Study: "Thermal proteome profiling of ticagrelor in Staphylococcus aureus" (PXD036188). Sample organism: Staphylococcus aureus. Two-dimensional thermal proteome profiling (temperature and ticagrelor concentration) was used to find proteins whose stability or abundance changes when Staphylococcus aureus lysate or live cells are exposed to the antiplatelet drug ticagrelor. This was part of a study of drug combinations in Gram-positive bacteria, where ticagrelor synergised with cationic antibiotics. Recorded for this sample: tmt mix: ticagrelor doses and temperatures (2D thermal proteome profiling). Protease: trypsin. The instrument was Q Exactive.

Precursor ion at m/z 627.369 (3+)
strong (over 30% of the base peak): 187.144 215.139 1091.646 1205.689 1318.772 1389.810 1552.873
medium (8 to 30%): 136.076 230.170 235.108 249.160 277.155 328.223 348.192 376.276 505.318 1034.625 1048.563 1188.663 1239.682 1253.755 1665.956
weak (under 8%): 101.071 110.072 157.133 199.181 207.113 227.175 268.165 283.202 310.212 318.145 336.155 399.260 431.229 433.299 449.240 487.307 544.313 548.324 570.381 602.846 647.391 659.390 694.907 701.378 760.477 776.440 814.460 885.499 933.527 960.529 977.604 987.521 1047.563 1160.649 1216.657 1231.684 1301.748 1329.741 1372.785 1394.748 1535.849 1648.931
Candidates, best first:
  TLLYAINGGK[TMT6plex]DEK[TMT6plex]	0.99
Molecular formula: C79[13C]8H144N18[15N]2O25
Calculated mass: 1879.0821 Da
Intensity explained: 82%
Source protein: Formate acetyltransferase (pflB, Q99WZ7)
Location: 436-448
Taxon: Staphylococcus aureus
Labelled peaks: 187.14 (a2) | 215.14 (b2) | 1205.69 (y7) | 1389.81 (y9) | 1318.77 (y8) | 1552.87 (y10) | 1091.65 (y6) | 230.17 (whole tag) | 1665.96 (y11) | 505.32 (y2) | 136.08 (imm Y) | 328.22 (b3) | 249.16 (internal LY-CO) | 277.16 (internal LY) | 376.28 (y1) | 1188.66 (y7-NH3) | 1034.63 (y5) | 348.19 (internal LYA) | 235.11 (internal YA) | 1372.79 (y9-NH3) | 1535.85 (y10-NH3) | 1301.75 (y8-NH3) | 207.11 (internal YA-CO) | 977.60 (y4) | 544.31 (b5-H2O) | 1648.93 (y11-NH3) | 310.21 (b3-H2O) | 227.18 (internal LL) | 487.31 (y2-H2O) | 199.18 (internal LL-CO)